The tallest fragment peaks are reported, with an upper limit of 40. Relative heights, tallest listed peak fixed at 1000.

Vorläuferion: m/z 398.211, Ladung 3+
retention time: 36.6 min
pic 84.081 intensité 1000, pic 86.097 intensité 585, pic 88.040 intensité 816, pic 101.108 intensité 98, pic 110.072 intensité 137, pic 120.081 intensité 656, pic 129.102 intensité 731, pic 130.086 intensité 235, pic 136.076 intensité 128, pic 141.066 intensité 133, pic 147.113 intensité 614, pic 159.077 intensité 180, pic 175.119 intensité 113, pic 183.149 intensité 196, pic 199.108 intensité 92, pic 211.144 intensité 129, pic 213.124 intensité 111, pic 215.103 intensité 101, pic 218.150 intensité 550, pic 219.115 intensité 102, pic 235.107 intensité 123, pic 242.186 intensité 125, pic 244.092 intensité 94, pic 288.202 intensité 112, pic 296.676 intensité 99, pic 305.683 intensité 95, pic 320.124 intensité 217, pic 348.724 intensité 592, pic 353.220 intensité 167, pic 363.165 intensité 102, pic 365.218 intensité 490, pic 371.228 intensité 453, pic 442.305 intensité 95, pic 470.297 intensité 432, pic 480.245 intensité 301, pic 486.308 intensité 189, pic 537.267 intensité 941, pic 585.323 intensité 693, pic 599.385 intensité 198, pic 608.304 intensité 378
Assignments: 147.113 y1 +K | 218.150 y2 +A | 365.218 y3 +F | 480.245 y4 +D | 537.267 y5 +G | 608.304 y6 +A | 242.186 b2 +KL | 371.228 b3 +E | 470.297 b4 +V | 585.323 b5 +D | 129.102 y1-H2O | 130.086 y1-NH3 | 353.220 b3-H2O | 101.108 a1 | 442.305 a4 | 215.103 internal-VD | 219.115 internal-FA | 244.092 internal-DAG | 320.124 internal-GDF | 84.081 Imm-K-NH3 | 86.097 Imm-L/I | 88.040 Imm-D | 120.081 Imm-F
Proposed peptide: KLEVDAGDFAK [0.99]
PTMs: none
Elemental formula: C53H85N13O18
Calculated monoisotopic mass: 1191.6136 Da
Intensity explained: 78%
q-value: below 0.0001
Protein match: Beta sliding clamp (Pden_2834, A1B5X4)
Location: 261-271
Observed mass: 1191.611 Da
Residues whose order the peaks leave open: K1-L2

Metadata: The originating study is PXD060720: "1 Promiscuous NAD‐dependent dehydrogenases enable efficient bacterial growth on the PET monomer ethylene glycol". Sampled organism(s): Paracoccus denitrificans SD1. Cell pellets lysed in detergent with heat and sonication, reduced (TCEP), alkylated (iodoacetamide), SP3 cleanup and tryptic digest, C18 desalting; nanoLC C18 reversed-phase, Orbitrap, data-independent acquisition. Sample details: material: cells. Digestion enzyme: trypsin. Recorded with HCD fragmentation (instrument: Orbitrap Exploris 480).